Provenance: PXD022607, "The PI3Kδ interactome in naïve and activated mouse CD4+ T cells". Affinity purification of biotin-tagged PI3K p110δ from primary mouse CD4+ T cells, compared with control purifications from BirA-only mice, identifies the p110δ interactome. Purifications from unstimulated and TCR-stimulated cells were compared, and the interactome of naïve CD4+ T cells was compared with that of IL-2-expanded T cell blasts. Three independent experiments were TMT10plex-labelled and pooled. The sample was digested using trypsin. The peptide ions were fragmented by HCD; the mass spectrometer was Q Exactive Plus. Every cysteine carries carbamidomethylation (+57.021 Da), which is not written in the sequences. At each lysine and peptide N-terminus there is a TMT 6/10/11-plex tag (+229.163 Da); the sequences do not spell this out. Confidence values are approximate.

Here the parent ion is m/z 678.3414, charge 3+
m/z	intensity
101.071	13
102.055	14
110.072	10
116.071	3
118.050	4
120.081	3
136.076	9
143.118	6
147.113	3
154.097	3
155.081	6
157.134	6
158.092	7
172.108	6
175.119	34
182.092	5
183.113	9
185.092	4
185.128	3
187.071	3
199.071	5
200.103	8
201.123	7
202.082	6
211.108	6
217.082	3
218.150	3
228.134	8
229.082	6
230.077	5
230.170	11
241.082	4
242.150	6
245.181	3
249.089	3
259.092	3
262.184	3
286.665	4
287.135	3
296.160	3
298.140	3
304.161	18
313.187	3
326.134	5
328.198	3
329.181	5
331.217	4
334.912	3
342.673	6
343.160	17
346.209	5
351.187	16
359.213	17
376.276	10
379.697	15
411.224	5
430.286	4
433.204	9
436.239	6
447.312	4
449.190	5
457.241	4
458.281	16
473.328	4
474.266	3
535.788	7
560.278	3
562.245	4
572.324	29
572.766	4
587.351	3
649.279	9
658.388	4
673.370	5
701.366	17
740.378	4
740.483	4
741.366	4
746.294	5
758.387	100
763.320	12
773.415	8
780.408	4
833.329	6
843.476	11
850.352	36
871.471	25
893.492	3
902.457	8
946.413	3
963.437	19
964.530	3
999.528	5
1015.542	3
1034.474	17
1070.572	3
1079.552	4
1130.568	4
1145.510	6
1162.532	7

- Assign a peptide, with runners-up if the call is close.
  EVNEGIQALSNSEEER [very likely, 90%]

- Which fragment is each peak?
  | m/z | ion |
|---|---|
| 758.387 | b_5 |
| 850.352 | y_7 |
| 175.119 | y_1 |
| 572.324 | b_3 |
| 871.471 | b_6 |
| 963.437 | y_8 |
| 304.161 | y_2 |
| 1034.474 | y_9 |
| 701.366 | b_4 |
| 343.160 | internal VNE |
| 359.213 | b_1 |
| 458.281 | b_2 |
| 102.055 | E immonium |
| 101.071 | Q immonium |
| 763.320 | y_6 |
| 230.170 | intact tag |
| 843.476 | a_6 |
| 649.279 | y_5 |
| 183.113 | internal LS-18 |
| 433.204 | y_3 |
| 200.103 | internal QA |
| 201.123 | internal LS |
| 1162.532 | y_10 |
| 158.092 | y_1-17 |
| 202.082 | internal SN |
| 157.134 | internal AL-28 |
| 242.150 | internal IQ |
| 172.108 | internal QA-28 |
| 833.329 | y_7-17 |
| 1145.510 | y_10-17 |
| 999.528 | b_7 |
| 673.370 | a_4 |
| 746.294 | y_6-17 |
| 199.071 | internal SE-18 |
| 430.286 | a_2 |
| 562.245 | y_4 |
| 740.378 | b_5-18 |
| 572.766 | y_10-18^2 |
| 331.217 | a_1 |
| 241.082 | internal EE-18 |
| 741.366 | b_5-17 |
| 1070.572 | b_8 |
| 187.071 | internal EG |
| 287.135 | y_2-17 |
| 313.187 | internal IQA |
| 217.082 | internal SE |
| 259.092 | internal EE |
| 946.413 | y_8-17 |
| 185.128 | internal AL |

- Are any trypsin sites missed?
  No missed cleavages.

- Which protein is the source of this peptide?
  Formin-binding protein 4 (Fnbp4, Q6ZQ03), residues 307 to 322.

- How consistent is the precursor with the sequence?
  m/z (calc) = 678.3377; error = +5.5 ppm.

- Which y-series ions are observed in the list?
  y1, y2, y3, y4, y5, y6, y7, y8, y9 and y10.